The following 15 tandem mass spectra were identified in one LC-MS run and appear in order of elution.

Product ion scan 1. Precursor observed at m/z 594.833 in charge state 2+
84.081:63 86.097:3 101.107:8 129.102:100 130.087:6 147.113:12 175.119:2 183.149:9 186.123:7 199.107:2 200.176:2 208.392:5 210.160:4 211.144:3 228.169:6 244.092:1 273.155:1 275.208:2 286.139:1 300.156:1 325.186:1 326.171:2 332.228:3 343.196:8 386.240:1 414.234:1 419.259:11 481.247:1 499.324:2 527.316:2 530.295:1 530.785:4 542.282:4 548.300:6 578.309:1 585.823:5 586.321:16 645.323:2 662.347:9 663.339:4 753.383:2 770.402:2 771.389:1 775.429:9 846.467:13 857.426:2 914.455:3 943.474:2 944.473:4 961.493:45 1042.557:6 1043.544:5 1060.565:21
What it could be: {"KVDALNESGKK": "99%"}
Theoretical neutral mass: 1187.6510 Da
Intensity explained: 93%
Ion assignments: 147.113 -> y1+, 275.208 -> y2+, 332.228 -> y3+, 419.259 -> y4+, 548.300 -> y5+, 662.347 -> y6+, 775.429 -> y7+, 846.467 -> y8+, 961.493 -> y9+, 481.247 -> y9++, 1060.565 -> y10+, 530.785 -> y10++, 228.169 -> b2+, 343.196 -> b3+, 414.234 -> b4+, 527.316 -> b5+, 770.402 -> b7+, 857.426 -> b8+, 914.455 -> b9+, 1042.557 -> b10+, 129.102 -> y1-H2O+, 130.087 -> y1-NH3+, 530.295 -> y5-H2O+, 645.323 -> y6-NH3+, 943.474 -> y9-H2O+, 944.473 -> y9-NH3+, 1043.544 -> y10-NH3+, 210.160 -> b2-H2O+, 211.144 -> b2-NH3+, 325.186 -> b3-H2O+, 326.171 -> b3-NH3+, 753.383 -> b7-NH3+, 101.107 -> a1+, 200.176 -> a2+, 386.240 -> a4+, 499.324 -> a5+, 585.823 -> precursor-H2O++, 586.321 -> precursor-NH3++, 186.123 -> int(GK), 244.092 -> int(NE), 273.155 -> int(SGK), 286.139 -> int(VDA), 300.156 -> int(DAL), 84.081 -> immonium K-NH3, 86.097 -> immonium L/I

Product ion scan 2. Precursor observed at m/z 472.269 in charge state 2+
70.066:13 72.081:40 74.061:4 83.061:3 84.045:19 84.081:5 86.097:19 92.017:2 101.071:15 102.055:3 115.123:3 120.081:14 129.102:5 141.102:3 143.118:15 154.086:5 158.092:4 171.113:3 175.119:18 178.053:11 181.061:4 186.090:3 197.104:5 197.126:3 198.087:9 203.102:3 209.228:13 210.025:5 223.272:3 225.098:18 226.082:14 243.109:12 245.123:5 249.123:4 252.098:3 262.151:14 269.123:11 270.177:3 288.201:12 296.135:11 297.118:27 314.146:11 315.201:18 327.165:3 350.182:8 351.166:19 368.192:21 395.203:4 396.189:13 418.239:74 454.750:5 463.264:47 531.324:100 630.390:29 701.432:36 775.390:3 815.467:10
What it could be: {"QNAVLGVSR": "99%"}
Theoretical neutral mass: 942.5247 Da
Intensity explained: 71%
Ion assignments: 175.119 -> y1+, 262.151 -> y2+, 418.239 -> y4+, 531.324 -> y5+, 630.390 -> y6+, 701.432 -> y7+, 815.467 -> y8+, 243.109 -> b2+, 314.146 -> b3+, 158.092 -> y1-NH3+, 245.123 -> y2-NH3+, 225.098 -> b2-H2O+, 226.082 -> b2-NH3+, 296.135 -> b3-H2O+, 297.118 -> b3-NH3+, 395.203 -> b4-H2O+, 396.189 -> b4-NH3+, 101.071 -> a1+, 463.264 -> precursor-H2O++, 143.118 -> int(AV-CO), 171.113 -> int(AV), 72.081 -> immonium V, 84.045 -> immonium Q-NH3, 86.097 -> immonium L/I

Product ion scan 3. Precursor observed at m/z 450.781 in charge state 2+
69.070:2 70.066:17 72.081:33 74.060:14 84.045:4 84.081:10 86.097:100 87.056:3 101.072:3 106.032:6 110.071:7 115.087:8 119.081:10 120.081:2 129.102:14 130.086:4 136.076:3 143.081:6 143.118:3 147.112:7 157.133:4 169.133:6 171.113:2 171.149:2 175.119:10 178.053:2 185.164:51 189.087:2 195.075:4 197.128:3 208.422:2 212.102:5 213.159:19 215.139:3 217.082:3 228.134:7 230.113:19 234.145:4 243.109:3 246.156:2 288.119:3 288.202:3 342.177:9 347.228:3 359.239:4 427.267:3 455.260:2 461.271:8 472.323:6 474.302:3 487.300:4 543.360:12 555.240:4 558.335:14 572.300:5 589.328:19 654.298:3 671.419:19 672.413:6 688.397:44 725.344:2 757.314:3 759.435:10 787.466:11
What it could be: {"IVVQNLSK": "99%"}
Theoretical neutral mass: 899.5440 Da
Intensity explained: 60%
Ion assignments: 147.112 -> y1+, 234.145 -> y2+, 347.228 -> y3+, 461.271 -> y4+, 589.328 -> y5+, 688.397 -> y6+, 787.466 -> y7+, 213.159 -> b2+, 129.102 -> y1-H2O+, 130.086 -> y1-NH3+, 572.300 -> y5-NH3+, 185.164 -> a2+, 228.134 -> int(VQ), 243.109 -> int(QN), 342.177 -> int(VQN), 455.260 -> int(VQNL), 72.081 -> immonium V, 84.045 -> immonium Q-NH3, 84.081 -> immonium K-NH3, 86.097 -> immonium L/I, 87.056 -> immonium N, 101.072 -> immonium Q

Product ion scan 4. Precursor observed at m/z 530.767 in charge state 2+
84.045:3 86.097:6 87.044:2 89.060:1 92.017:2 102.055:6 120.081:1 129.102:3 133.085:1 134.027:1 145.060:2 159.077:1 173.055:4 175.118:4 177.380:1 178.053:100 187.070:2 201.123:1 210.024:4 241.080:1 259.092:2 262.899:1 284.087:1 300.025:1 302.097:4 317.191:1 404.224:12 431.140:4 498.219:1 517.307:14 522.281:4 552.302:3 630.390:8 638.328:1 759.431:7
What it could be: {"DGEELLSAAR": "99%"}
Theoretical neutral mass: 1059.5197 Da
Intensity explained: 37%
Ion assignments: 175.118 -> y1+, 317.191 -> y3+, 404.224 -> y4+, 517.307 -> y5+, 630.390 -> y6+, 759.431 -> y7+, 173.055 -> b2+, 302.097 -> b3+, 431.140 -> b4+, 284.087 -> b3-H2O+, 145.060 -> a2+, 84.045 -> immonium E-H2O, 86.097 -> immonium L/I, 102.055 -> immonium E

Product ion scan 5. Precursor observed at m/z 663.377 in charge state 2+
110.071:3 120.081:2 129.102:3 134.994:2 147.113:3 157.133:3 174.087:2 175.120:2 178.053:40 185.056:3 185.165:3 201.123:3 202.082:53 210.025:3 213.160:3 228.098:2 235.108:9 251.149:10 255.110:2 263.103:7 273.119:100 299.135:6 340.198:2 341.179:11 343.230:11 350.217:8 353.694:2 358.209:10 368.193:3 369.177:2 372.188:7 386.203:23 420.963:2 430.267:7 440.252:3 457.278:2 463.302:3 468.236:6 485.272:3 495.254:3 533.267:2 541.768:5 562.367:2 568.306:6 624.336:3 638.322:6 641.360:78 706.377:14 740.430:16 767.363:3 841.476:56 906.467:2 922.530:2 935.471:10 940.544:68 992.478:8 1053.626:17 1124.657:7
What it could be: {"SNAIVTVPNSPVK": "99%"}
Theoretical neutral mass: 1324.7351 Da
Intensity explained: 74%
Ion assignments: 147.113 -> y1+, 343.230 -> y3+, 430.267 -> y4+, 641.360 -> y6+, 740.430 -> y7+, 841.476 -> y8+, 940.544 -> y9+, 1053.626 -> y10+, 1124.657 -> y11+, 202.082 -> b2+, 273.119 -> b3+, 386.203 -> b4+, 485.272 -> b5+, 129.102 -> y1-H2O+, 624.336 -> y6-NH3+, 922.530 -> y9-H2O+, 185.056 -> b2-NH3+, 255.110 -> b3-H2O+, 368.193 -> b4-H2O+, 369.177 -> b4-NH3+, 568.306 -> b6-H2O+, 174.087 -> a2+, 358.209 -> a4+, 457.278 -> a5+, 185.165 -> int(IV-CO), 201.123 -> int(VT), 213.160 -> int(IV), 299.135 -> int(PNS), 495.254 -> int(PNSPV)

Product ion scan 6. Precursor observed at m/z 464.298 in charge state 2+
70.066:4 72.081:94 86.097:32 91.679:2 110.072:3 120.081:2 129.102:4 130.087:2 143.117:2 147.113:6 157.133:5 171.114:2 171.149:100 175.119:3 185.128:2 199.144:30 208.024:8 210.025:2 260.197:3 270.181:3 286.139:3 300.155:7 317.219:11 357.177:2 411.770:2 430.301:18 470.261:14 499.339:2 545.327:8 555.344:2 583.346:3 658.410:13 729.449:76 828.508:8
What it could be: {"VVALDLGIK": "99%"}
Theoretical neutral mass: 926.5801 Da
Intensity explained: 89%
Ion assignments: 147.113 -> y1+, 260.197 -> y2+, 317.219 -> y3+, 430.301 -> y4+, 545.327 -> y5+, 658.410 -> y6+, 729.449 -> y7+, 828.508 -> y8+, 199.144 -> b2+, 270.181 -> b3+, 129.102 -> y1-H2O+, 130.087 -> y1-NH3+, 171.149 -> a2+, 143.117 -> int(VA-CO), 157.133 -> int(AL-CO), 171.114 -> int(VA), 185.128 -> int(AL), 286.139 -> int(DLG), 300.155 -> int(ALD), 72.081 -> immonium V, 86.097 -> immonium L/I

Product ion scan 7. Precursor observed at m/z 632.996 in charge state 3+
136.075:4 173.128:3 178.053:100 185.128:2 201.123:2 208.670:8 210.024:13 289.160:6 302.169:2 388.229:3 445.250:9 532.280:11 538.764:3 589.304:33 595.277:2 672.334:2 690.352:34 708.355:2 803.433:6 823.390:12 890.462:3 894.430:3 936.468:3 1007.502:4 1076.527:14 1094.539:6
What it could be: {"LASEHGIDLASLTGSGVGGR": "99%"}
Theoretical neutral mass: 1895.9701 Da
Intensity explained: 56%
Ion assignments: 289.160 -> y3+, 388.229 -> y4+, 445.250 -> y5+, 532.280 -> y6+, 589.304 -> y7+, 690.352 -> y8+, 803.433 -> y9+, 890.462 -> y10+, 185.128 -> b2+, 595.277 -> b6+, 708.355 -> b7+, 823.390 -> b8+, 936.468 -> b9+, 1007.502 -> b10+, 1094.539 -> b11+, 672.334 -> y8-H2O+, 1076.527 -> b11-H2O+, 538.764 -> b11-H2O++, 173.128 -> int(SL-CO), 201.123 -> int(SL), 302.169 -> int(SLT)

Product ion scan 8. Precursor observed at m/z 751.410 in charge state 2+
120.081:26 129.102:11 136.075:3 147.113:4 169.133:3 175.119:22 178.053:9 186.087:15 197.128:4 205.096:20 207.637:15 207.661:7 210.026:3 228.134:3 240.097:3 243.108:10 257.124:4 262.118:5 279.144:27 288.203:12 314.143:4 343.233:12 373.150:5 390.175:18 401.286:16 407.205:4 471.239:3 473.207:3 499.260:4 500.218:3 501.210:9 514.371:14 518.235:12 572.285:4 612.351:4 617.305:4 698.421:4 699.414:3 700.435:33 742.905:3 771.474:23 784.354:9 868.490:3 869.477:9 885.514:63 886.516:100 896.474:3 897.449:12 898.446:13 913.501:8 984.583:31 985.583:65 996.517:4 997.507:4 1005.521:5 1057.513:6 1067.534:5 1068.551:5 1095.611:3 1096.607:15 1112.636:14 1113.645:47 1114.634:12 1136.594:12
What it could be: {"FGGQQVNAGEILIR": "99%"}
Theoretical neutral mass: 1500.8049 Da
Intensity explained: 44%
Ion assignments: 175.119 -> y1+, 288.203 -> y2+, 401.286 -> y3+, 514.371 -> y4+, 700.435 -> y6+, 771.474 -> y7+, 885.514 -> y8+, 984.583 -> y9+, 1112.636 -> y10+, 205.096 -> b2+, 262.118 -> b3+, 390.175 -> b4+, 518.235 -> b5+, 617.305 -> b6+, 868.490 -> y8-NH3+, 1095.611 -> y10-NH3+, 373.150 -> b4-NH3+, 501.210 -> b5-NH3+, 186.087 -> int(GQ), 228.134 -> int(QV), 243.108 -> int(GGQ), 257.124 -> int(QQ), 314.143 -> int(GQQ), 120.081 -> immonium F

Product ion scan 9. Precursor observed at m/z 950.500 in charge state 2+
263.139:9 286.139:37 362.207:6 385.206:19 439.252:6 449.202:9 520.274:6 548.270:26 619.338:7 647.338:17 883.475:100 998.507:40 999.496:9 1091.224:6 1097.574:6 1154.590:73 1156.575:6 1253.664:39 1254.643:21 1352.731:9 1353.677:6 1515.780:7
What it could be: {"VGEVYVVGVDPAAQGGGLGR": "90%"}
Theoretical neutral mass: 1898.9850 Da
Intensity explained: 87%
Ion assignments: 883.475 -> y10+, 998.507 -> y11+, 1097.574 -> y12+, 1154.590 -> y13+, 1253.664 -> y14+, 1352.731 -> y15+, 1515.780 -> y16+, 286.139 -> b3+, 385.206 -> b4+, 548.270 -> b5+, 647.338 -> b6+, 520.274 -> a5+, 263.139 -> int(VY), 362.207 -> int(VYV), 449.202 -> int(GEVY)

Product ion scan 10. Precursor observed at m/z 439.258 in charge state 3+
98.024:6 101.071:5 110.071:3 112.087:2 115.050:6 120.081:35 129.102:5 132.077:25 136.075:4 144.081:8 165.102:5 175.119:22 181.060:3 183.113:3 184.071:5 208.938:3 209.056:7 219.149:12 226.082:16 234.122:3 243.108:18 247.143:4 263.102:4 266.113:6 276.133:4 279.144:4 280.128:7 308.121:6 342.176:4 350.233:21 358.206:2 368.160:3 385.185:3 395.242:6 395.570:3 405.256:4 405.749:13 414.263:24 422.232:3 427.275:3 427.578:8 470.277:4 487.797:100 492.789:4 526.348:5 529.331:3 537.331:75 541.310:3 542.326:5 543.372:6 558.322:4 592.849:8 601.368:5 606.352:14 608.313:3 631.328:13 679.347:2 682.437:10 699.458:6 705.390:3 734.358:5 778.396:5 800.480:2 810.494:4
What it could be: {"NQVFQGVVIRR": "99%"}
Theoretical neutral mass: 1314.7521 Da
Intensity explained: 65%
Ion assignments: 175.119 -> y1+, 543.372 -> y4+, 699.458 -> y6+, 350.233 -> y6++, 414.263 -> y7++, 487.797 -> y8++, 537.331 -> y9++, 243.108 -> b2+, 342.176 -> b3+, 427.275 -> y3-NH3+, 526.348 -> y4-NH3+, 682.437 -> y6-NH3+, 810.494 -> y7-NH3+, 405.749 -> y7-NH3++, 592.849 -> y10-NH3++, 226.082 -> b2-NH3+, 219.149 -> int(VF-CO), 247.143 -> int(VF), 276.133 -> int(FQ), 101.071 -> immonium Q, 112.087 -> immonium R-NH3, 120.081 -> immonium F

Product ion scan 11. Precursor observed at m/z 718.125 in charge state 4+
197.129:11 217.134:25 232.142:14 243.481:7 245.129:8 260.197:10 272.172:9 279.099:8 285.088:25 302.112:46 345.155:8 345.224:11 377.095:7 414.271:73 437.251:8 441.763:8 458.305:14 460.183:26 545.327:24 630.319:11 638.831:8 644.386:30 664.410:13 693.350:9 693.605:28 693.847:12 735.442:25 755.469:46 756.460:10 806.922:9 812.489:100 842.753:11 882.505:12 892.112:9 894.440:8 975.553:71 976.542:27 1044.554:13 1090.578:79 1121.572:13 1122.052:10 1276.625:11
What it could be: {"VPFGGGIGAVEHHSESPESLFAHIPGLK": "90%"}
Theoretical neutral mass: 2868.4559 Da
Intensity explained: 23%
Ion assignments: 260.197 -> y2+, 414.271 -> y4+, 664.410 -> y6+, 735.442 -> y7+, 882.505 -> y8+, 441.763 -> y8++, 842.753 -> y25+++, 693.350 -> y27++++, 197.129 -> b2+, 1121.572 -> b12+, 693.605 -> y27++++ isotope
Apparently also in the isolation window: SAWDYGPLGVELK [z=2] - 345.155 -> b3+, 460.183 -> b4+, 545.327 -> y5+, 755.469 -> y7+, 812.489 -> y8+, 975.553 -> y9+, 1090.578 -> y10+

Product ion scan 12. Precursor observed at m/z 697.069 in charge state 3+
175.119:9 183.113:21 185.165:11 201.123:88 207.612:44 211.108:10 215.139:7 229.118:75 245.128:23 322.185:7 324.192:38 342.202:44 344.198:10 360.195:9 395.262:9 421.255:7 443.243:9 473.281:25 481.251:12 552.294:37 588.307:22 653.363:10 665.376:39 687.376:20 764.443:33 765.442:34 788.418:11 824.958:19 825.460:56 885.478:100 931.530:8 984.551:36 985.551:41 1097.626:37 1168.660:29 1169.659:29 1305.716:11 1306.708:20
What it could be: {"EVLVPFVHAIVPTVDIAGGR": "90%"}
Theoretical neutral mass: 2088.1732 Da
Intensity explained: 77%
Ion assignments: 175.119 -> y1+, 360.195 -> y4+, 473.281 -> y5+, 588.307 -> y6+, 687.376 -> y7+, 344.198 -> y7++, 788.418 -> y8+, 885.478 -> y9+, 443.243 -> y9++, 984.551 -> y10+, 1097.626 -> y11+, 1168.660 -> y12+, 1305.716 -> y13+, 653.363 -> y13++, 824.958 -> y16++, 229.118 -> b2+, 342.202 -> b3+, 211.108 -> b2-H2O+, 324.192 -> b3-H2O+, 201.123 -> a2+, 245.128 -> int(PF), 322.185 -> int(HAI), 421.255 -> int(VHAI), 481.251 -> int(PFVH), 552.294 -> int(PFVHA), 665.376 -> int(PFVHAI), 985.551 -> y10+ isotope, 1169.659 -> y12+ isotope

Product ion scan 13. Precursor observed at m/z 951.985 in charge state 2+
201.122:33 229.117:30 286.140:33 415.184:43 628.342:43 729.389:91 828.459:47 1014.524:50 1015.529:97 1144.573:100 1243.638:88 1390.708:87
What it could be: {"DLGEVFVEWVTPIQDR": "90%"}
Theoretical neutral mass: 1901.9523 Da
Intensity explained: 50%
Ion assignments: 628.342 -> y5+, 729.389 -> y6+, 828.459 -> y7+, 1014.524 -> y8+, 229.117 -> b2+, 286.140 -> b3+, 415.184 -> b4+, 201.122 -> a2+

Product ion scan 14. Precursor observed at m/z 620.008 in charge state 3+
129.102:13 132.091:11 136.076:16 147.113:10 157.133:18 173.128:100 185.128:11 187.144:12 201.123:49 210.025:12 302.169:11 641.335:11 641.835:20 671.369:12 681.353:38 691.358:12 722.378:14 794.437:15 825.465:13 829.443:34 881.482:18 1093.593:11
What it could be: {"SLTLAAAHADIIGFTGTAK": "90%"}
Theoretical neutral mass: 1856.9996 Da
Intensity explained: 70%
Ion assignments: 147.113 -> y1+, 681.353 -> y7+, 794.437 -> y8+, 1093.593 -> y11+, 722.378 -> y15++, 829.443 -> y17++, 201.123 -> b2+, 302.169 -> b3+, 129.102 -> y1-H2O+, 173.128 -> a2+, 157.133 -> int(LA-CO), 185.128 -> int(LA)

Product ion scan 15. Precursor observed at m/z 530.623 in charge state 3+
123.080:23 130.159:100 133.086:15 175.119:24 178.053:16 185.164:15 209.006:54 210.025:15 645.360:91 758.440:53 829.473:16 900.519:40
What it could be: {"LVENYAAALDEILR": "90%"}
Theoretical neutral mass: 1588.8461 Da
Intensity explained: 52%
Ion assignments: 175.119 -> y1+, 645.360 -> y5+, 758.440 -> y6+, 829.473 -> y7+, 900.519 -> y8+, 185.164 -> a2+

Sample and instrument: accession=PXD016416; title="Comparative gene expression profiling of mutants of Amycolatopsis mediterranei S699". Organism of origin: Amycolatopsis mediterranei S699. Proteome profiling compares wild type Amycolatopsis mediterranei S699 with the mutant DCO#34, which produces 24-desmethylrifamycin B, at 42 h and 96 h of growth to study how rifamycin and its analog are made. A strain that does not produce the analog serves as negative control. The sample: material: cells. Enzymatic digestion was performed using trypsin. MS used: Q Exactive.